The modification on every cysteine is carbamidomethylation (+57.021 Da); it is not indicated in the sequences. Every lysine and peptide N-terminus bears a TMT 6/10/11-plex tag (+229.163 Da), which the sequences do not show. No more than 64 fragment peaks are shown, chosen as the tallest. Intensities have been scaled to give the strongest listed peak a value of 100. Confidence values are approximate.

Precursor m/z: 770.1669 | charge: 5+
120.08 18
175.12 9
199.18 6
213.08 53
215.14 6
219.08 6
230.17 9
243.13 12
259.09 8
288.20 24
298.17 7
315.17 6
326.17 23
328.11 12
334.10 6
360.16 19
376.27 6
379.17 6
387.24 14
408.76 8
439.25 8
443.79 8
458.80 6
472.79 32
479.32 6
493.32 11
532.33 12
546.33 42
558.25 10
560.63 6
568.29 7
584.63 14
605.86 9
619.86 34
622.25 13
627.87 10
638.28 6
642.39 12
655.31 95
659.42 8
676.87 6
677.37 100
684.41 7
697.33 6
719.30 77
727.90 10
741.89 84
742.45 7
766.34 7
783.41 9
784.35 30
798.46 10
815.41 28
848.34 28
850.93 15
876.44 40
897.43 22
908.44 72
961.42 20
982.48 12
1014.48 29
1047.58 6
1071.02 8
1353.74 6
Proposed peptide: KTQQFFDEM[Oxidation]ADPDLLEESSSLLEPNEM[Oxidation]GR
Reliability: 99%
Not ruled out: -
Mods: oxidation on M9 and oxidation on M27
Mass error: -10.4 ppm
Bonds covered: 17 of 28
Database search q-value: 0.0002
Precursor neutral mass: 3845.798 Da
Order not fixed by the main ion series: K1-Q3, P12-D13, L15-L21, N25-E26, M27-G28
Fragment annotation: 120.08 -> Imm-F, 175.12 -> y1, 213.08 -> int DP, 215.14 -> int LE-CO, 219.08 -> int M[Oxidation]A, 230.17 -> whole tag, 243.13 -> int LE, 259.09 -> int EE, 315.17 -> y3-CH4SO, 326.17 -> int PDL, 328.11 -> int DPD, 334.10 -> int M[Oxidation]AD, 360.16 -> y6++, 379.17 -> y3, 408.76 -> b3++, 439.25 -> int PDLL, 472.79 -> b4++, 546.33 -> b5++, 558.25 -> y5-CH4SO, 568.29 -> int PDLLE, 619.86 -> b6++, 622.25 -> y5, 655.31 -> y6-CH4SO, 677.37 -> b7++, 697.33 -> int PDLLEE, 719.30 -> y6, 741.89 -> b8++, 784.35 -> y7-CH4SO, 815.41 -> b9++, 848.34 -> y7, 850.93 -> b10++, 897.43 -> y8-CH4SO, 908.44 -> b11++, 961.42 -> y8, 1014.48 -> b13++, 1071.02 -> b14++, 1353.74 -> b7

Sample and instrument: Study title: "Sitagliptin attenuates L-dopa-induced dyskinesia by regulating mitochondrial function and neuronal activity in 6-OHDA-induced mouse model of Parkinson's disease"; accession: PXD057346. Sample source (organism): Mus musculus. Proteolytic enzyme: trypsin. Measured on Orbitrap Exploris 240 (HCD).